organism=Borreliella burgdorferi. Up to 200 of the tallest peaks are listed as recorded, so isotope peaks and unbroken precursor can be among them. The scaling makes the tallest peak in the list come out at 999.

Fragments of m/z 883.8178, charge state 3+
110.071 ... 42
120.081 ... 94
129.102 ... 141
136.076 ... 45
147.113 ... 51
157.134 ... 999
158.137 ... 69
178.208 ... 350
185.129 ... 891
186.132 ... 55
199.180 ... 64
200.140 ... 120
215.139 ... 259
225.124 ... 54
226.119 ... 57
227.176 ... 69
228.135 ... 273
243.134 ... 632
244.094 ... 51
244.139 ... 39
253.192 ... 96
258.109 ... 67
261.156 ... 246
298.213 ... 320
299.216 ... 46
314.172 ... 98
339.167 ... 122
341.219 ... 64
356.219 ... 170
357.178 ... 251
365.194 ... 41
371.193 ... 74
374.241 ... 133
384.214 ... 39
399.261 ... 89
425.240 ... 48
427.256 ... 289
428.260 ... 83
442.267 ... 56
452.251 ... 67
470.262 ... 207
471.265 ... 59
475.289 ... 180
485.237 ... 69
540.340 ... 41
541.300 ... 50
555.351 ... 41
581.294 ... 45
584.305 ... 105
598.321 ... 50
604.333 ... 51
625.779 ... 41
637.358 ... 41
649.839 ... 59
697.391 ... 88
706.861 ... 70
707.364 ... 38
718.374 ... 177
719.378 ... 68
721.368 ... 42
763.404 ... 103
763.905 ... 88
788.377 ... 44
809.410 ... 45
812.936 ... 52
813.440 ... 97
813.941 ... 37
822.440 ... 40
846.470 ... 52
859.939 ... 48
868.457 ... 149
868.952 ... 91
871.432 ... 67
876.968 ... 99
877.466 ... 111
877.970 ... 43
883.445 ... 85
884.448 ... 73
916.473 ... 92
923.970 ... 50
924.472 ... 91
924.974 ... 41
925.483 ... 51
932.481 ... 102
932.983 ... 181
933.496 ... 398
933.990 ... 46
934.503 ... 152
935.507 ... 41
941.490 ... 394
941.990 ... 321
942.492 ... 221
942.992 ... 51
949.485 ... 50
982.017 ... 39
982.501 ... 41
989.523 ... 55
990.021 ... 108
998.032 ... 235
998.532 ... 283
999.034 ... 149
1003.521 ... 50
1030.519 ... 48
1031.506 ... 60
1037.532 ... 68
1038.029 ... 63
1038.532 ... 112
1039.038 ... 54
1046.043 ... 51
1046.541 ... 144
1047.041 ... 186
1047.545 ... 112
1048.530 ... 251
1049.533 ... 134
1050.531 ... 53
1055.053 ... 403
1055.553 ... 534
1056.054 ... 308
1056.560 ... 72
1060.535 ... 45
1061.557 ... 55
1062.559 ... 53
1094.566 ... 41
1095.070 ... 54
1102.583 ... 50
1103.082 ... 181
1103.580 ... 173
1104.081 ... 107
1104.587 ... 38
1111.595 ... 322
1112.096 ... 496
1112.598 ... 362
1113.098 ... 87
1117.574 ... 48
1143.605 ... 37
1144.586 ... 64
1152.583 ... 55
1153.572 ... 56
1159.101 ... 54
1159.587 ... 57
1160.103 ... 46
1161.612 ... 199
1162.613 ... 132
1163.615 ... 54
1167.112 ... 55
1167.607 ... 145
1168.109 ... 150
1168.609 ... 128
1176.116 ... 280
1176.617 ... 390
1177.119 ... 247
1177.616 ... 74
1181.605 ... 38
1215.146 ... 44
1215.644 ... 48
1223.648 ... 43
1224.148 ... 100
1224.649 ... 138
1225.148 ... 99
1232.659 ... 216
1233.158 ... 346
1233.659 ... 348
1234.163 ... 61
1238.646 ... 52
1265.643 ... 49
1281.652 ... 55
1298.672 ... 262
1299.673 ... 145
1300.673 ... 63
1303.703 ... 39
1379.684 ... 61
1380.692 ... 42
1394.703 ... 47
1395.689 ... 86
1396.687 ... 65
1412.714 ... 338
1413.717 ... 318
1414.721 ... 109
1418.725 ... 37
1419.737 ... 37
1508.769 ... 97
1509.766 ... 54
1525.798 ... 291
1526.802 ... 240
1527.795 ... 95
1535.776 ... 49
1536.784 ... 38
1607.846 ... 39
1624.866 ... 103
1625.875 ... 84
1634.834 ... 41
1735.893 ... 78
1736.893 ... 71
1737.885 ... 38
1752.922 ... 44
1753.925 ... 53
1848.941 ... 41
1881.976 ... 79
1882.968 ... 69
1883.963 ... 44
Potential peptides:
#1 AILELNIEQVINHLDSKNETLNK via the M+1 peak (90%)
PTMs: none | Formula: C115H194N32O39 | Matched intensity: 85% | Cleavages seen: 21 of 22 | Order taken from the database: A1-I2
Fragment assignments:
* 147.113 = y1
* 261.156 = y2
* 374.241 = y3
* 475.289 = y4
* 604.333 = y5
* 718.374 = y6
* 846.470 = y7
* 933.496 = y8
* 1048.530 = y9
* 1161.612 = y10
* 1298.672 = y11
* 649.839 = y11 2+
* 1412.714 = y12
* 706.861 = y12 2+
* 1525.798 = y13
* 763.404 = y13 2+
* 1624.866 = y14
* 812.936 = y14 2+
* 1752.922 = y15
* 876.968 = y15 2+
* 1881.976 = y16
* 941.490 = y16 2+
* 998.032 = y17 2+
* 1055.053 = y18 2+
* 1111.595 = y19 2+
* 1176.116 = y20 2+
* 1232.659 = y21 2+
* 185.129 = b2
* 298.213 = b3
* 427.256 = b4
* 540.340 = b5
* 129.102 = y1-H2O
* 916.473 = y8-NH3
* 1030.519 = y9-H2O
* 1031.506 = y9-NH3
* 1143.605 = y10-H2O
* 1144.586 = y10-NH3
* 1281.652 = y11-NH3
* 1394.703 = y12-H2O
* 1395.689 = y12-NH3
* 1508.769 = y13-NH3
* 1607.846 = y14-NH3
* 1735.893 = y15-NH3
* 868.457 = y15-NH3 2+
* 932.481 = y16-H2O 2+
* 932.983 = y16-NH3 2+
* 989.523 = y17-NH3 2+
* 1046.043 = y18-H2O 2+
* 1046.541 = y18-NH3 2+
* 1102.583 = y19-H2O 2+
* 1103.082 = y19-NH3 2+
* 1167.112 = y20-H2O 2+
* 1167.607 = y20-NH3 2+
* 1223.648 = y21-H2O 2+
* 1224.148 = y21-NH3 2+
* 637.358 = b6-NH3
* 157.134 = a2
* 399.261 = a4
* 199.180 = int(IL-CO)
* 200.140 = int(LN-CO)
* 215.139 = int(TL)
* 225.124 = int(LE-H2O)
* 227.176 = int(IL)
* 228.135 = int(LN)
* 243.134 = int(LE)
* 244.094 = int(NE)
* 258.109 = int(EQ)
* 339.167 = int(ELN-H2O)
* 341.219 = int(LNI)
* 356.219 = int(ILE)
* 357.178 = int(ELN)
* 365.194 = int(INH)
* 371.193 = int(IEQ)
* 470.262 = int(LELN)
* 485.237 = int(NIEQ)
* 110.071 = H immonium
* 158.137 = a2 M+1
* 186.132 = b2 M+1
* 244.139 = int(LE) M+1
* 299.216 = b3 M+1
* 428.260 = b4 M+1
* 471.265 = int(LELN) M+1
* 707.364 = y12 2+ M+1
* 719.378 = y6 M+1
* 763.905 = y13 2+ M+1
* 813.440 = y14 2+ M+1
* 813.941 = y14 2+ M+2
* 868.952 = y15-NH3 2+ M+1
* 877.466 = y15 2+ M+1
* 877.970 = y15 2+ M+2
* 934.503 = y8 M+1
* 935.507 = y8 M+2
* 941.990 = y16 2+ M+1
* 942.492 = y16 2+ M+2
* 942.992 = y16 2+ M+3
* 990.021 = y17-NH3 2+ M+1
* 998.532 = y17 2+ M+1
* 999.034 = y17 2+ M+2
* 1047.041 = y18-NH3 2+ M+1
* 1047.545 = y18-NH3 2+ M+2
* 1049.533 = y9 M+1
* 1050.531 = y9 M+2
* 1055.553 = y18 2+ M+1
* 1056.054 = y18 2+ M+2
* 1056.560 = y18 2+ M+3
* 1103.580 = y19-NH3 2+ M+1
* 1104.081 = y19-NH3 2+ M+2
* 1104.587 = y19-NH3 2+ M+3
* 1112.096 = y19 2+ M+1
* 1112.598 = y19 2+ M+2
* 1113.098 = y19 2+ M+3
* 1162.613 = y10 M+1
* 1163.615 = y10 M+2
* 1168.109 = y20-NH3 2+ M+1
* 1168.609 = y20-NH3 2+ M+2
* 1176.617 = y20 2+ M+1
* 1177.119 = y20 2+ M+2
* 1177.616 = y20 2+ M+3
* 1224.649 = y21-NH3 2+ M+1
* 1225.148 = y21-NH3 2+ M+2
* 1233.158 = y21 2+ M+1
* 1233.659 = y21 2+ M+2
* 1234.163 = y21 2+ M+3
* 1299.673 = y11 M+1
* 1300.673 = y11 M+2
* 1396.687 = y12-NH3 M+1
* 1413.717 = y12 M+1
* 1414.721 = y12 M+2
* 1509.766 = y13-NH3 M+1
* 1526.802 = y13 M+1
* 1527.795 = y13 M+2
* 1625.875 = y14 M+1
* 1736.893 = y15-NH3 M+1
* 1737.885 = y15-NH3 M+2
* 1753.925 = y15 M+1
* 1882.968 = y16 M+1
* 1883.963 = y16 M+2